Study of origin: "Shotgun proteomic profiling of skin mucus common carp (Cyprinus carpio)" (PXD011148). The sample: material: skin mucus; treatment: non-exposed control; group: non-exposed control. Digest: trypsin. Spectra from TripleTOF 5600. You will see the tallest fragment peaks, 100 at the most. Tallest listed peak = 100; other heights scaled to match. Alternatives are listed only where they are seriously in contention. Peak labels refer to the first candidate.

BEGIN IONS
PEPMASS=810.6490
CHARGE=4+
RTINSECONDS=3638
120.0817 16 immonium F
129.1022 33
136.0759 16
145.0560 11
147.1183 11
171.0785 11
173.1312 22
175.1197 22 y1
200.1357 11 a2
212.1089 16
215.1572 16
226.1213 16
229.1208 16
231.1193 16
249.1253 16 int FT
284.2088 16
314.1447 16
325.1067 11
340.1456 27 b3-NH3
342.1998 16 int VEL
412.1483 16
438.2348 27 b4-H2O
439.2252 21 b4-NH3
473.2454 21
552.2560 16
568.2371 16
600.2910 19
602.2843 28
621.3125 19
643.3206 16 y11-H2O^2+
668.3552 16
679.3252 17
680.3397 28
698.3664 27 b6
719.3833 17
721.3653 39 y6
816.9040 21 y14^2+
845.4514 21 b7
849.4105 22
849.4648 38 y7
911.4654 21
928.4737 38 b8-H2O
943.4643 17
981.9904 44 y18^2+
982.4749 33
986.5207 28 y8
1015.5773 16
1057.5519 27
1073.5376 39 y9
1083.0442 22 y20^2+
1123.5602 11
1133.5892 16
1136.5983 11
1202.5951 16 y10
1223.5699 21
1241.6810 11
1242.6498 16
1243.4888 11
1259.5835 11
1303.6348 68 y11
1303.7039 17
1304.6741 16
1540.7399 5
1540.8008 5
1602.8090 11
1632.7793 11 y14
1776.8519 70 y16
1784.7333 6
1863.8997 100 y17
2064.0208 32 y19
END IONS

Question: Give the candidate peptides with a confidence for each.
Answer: QVEVELFTETTVSGSSEITESHKQSMSLR (0.99)

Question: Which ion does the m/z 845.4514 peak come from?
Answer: The peak at m/z 845.4514 comes from b7, that is, the first 7 residues (QVEVELF), charge 1+.

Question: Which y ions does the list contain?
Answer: y1, y6, y7, y8, y9, y10, y11, y14, y16, y17, y18, y19 and y20.

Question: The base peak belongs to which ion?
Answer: What appears at m/z 1863.8997 is y17, namely the last 17 residues (SGSSEITESHKQSMSLR), charge 1+.

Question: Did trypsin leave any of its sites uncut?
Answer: 1, namely after K23.